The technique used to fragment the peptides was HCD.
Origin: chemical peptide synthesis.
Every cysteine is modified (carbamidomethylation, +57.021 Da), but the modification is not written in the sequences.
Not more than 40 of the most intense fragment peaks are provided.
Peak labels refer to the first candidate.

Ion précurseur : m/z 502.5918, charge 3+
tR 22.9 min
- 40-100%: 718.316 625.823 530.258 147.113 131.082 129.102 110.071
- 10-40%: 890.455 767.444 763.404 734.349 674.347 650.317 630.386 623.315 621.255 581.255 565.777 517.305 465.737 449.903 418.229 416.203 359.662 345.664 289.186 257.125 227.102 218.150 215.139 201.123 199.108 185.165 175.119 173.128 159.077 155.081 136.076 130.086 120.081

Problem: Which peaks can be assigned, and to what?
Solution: 147.113 y1 +K | 218.150 y2 +A | 289.186 y3 +A | 418.229 y4 +E | 517.305 y5 +V | 630.386 y6 +L | 767.444 y7 +H | 625.823 y11++ | 674.347 y12++ +P | 449.903 y12+++ | 159.077 b2 +SA | 129.102 y1-H2O | 130.086 y1-NH3 | 201.123 y2-NH3 | 131.082 a2 | 199.108 int PE-CO | 227.102 int PE | 581.255 int PPEEQ | 718.316 int PPEEQH | 734.349 int PEEQHL | 110.071 imm(H)

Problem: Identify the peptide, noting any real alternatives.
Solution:
1. SAPPEEQHLVEAAK, 0.99